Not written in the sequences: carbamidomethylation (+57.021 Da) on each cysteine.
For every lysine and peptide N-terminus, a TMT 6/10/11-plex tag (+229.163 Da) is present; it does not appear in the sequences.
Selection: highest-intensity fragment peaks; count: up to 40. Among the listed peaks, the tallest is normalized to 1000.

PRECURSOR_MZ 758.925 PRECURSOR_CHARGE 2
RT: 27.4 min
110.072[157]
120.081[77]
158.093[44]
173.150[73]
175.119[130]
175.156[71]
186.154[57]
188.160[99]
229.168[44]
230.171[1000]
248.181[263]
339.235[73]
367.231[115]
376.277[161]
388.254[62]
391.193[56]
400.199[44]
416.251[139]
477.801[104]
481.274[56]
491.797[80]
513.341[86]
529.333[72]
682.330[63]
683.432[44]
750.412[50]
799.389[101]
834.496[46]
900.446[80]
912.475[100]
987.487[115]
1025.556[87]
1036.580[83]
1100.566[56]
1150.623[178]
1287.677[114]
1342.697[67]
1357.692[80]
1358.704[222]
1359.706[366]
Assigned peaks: 110.072 = immonium H | 120.081 = immonium F | 158.093 = y1-NH3 | 175.119 = y1 | 230.171 = whole tag | 339.235 = a1 | 367.231 = b1 | 391.193 = b6-H2O++ | 400.199 = b6++ | 481.274 = b2 | 750.412 = prec-NH3++ | 799.389 = b6 | 912.475 = b7 | 1025.556 = b8 | 1036.580 = y10 | 1150.623 = y11
Possible sequences:
1. HNSSGSILFLGR [0.99]
Molecular formula: C64[13C]4H110N19[15N]O19
Monoisotopic mass: 1515.8361 Da
Explained intensity: 48%
Protein match: Leukocyte elastase inhibitor (SERPINB1, P30740)
Organism: Homo sapiens
Neutral mass: 1515.835 Da
Stretches of unproven order: S3-S6, F9-G11

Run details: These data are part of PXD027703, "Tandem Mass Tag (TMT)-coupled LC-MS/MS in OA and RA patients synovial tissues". Biological source: Homo sapiens. Quantitative proteomics comparing synovial tissue from rheumatoid arthritis and osteoarthritis patients undergoing joint replacement. Patient samples were pooled into three groups per disease, TMT-labelled, combined into one multiplex and fractionated by high pH reversed phase; each run is one fraction of the mixed sample. Sample details: run type: fraction series; material: synovial tissue; mixed groups: rheumatoid arthritis pools and osteoarthritis pools; extract: high pH reversed-phase peptide fraction. Enzymatic digestion was performed using trypsin. Note that the data were acquired on Q Exactive with HCD fragmentation.